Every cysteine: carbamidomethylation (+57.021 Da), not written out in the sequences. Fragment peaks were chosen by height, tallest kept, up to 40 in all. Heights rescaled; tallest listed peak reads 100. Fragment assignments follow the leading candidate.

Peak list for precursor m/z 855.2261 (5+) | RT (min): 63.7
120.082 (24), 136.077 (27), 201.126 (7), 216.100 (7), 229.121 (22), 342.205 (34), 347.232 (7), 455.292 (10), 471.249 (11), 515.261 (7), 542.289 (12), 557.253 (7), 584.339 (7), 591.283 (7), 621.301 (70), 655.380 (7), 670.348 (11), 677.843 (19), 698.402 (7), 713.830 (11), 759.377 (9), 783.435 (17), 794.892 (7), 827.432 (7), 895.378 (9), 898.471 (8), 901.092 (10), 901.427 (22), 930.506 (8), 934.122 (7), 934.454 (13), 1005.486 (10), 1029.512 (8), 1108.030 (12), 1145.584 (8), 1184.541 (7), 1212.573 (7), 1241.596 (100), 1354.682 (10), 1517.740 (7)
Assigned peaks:
347.23: y3 +TVK
827.43: y7
898.47: y8 +A
1029.51: y9 +M
515.26: y9^2
1241.60: y11 +PD
621.30: y11^2
1354.68: y12 +L
677.84: y12^2
1517.74: y13 +Y
759.38: y13^2
794.89: y14^2 +A
1108.03: y20^2
901.09: y24^3
934.12: y25^3 +V
1005.49: y27^3 +DV
229.12: b2 +ID
342.21: b3 +L
455.29: b4 +I
584.34: b5 +E
655.38: b6 +A
783.44: b8 +GA
930.51: b9 +F
1145.58: b11 +TN
201.13: a2
216.10: int(TN)
471.25: int(DLIE)
120.08: imm F
136.08: imm Y
901.43: y24^3 isotope
934.45: y25^3 isotope
Proposed peptide: IDLIEAGAFTNLDVVFMAHPSQENAAYLPDMAEHDVTVK (confidence 0.99)
Precursor error: +9.0 ppm | Cleavages seen: 20 of 38 | Protein: Xaa-Arg dipeptidase (PM20D2, Q8IYS1) | Position in protein: 171-209 | Residues the ladder does not order: I1-D2, G7-A8, T10-N11, D13-V14, F16-H19, P20-A25, P29-D30, E33-V36, T37-K39

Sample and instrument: Taxon: Homo sapiens. Protein cleavage by trypsin. Fragmentation was done with HCD.